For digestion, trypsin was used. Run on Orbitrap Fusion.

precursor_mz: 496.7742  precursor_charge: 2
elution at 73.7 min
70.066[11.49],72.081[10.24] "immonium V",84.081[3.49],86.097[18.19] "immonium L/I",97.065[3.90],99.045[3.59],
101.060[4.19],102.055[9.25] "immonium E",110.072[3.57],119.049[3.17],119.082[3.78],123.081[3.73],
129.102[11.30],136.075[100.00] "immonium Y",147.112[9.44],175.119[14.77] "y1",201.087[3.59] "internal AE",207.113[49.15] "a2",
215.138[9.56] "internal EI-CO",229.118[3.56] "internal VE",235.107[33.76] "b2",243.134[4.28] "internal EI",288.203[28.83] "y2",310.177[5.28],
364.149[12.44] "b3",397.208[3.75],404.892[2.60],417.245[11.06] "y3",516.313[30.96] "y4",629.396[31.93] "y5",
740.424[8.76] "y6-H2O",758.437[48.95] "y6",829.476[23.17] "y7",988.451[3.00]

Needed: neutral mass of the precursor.
It comes to 991.534 Da, via (m/z − 1.00728) × 2.

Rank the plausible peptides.
YAEIVEIR (very high)